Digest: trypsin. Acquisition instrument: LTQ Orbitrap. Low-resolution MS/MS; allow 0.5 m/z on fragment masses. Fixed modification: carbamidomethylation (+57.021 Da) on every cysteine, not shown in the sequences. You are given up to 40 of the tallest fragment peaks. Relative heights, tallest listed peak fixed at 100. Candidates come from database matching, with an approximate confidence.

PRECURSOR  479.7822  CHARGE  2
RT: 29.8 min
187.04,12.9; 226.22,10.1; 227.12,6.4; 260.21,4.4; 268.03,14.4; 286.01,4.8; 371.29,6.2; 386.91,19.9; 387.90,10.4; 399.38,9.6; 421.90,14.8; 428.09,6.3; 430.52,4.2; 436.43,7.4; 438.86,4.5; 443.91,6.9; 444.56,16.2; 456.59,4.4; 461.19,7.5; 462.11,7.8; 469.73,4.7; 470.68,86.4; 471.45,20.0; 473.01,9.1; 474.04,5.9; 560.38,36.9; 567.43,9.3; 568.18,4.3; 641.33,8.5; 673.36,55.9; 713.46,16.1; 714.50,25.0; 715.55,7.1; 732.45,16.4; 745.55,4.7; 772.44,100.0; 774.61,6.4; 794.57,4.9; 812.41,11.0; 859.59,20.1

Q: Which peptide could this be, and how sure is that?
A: VSVLNDALK
Chance of being right: 90%

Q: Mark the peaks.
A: 187.04 (b2) | 260.21 (y2) | 268.03 (b3-H2O) | 371.29 (a4) | 386.91 (y7^2) | 399.38 (b4) | 470.68 (precursor-H2O^2) | 560.38 (y5) | 673.36 (y6) | 772.44 (y7) | 794.57 (b8-H2O) | 812.41 (b8) | 859.59 (y8)

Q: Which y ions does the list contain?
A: y2, y5, y6, y7 and y8.

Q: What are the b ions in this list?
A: b2, b4 and b8.

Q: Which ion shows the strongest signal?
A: The peak at m/z 772.44 is y7: the last 7 residues (VLNDALK), charge 1+.

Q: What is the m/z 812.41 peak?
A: m/z 812.41 is identified as b8, representing the first 8 residues (VSVLNDAL), charge 1+.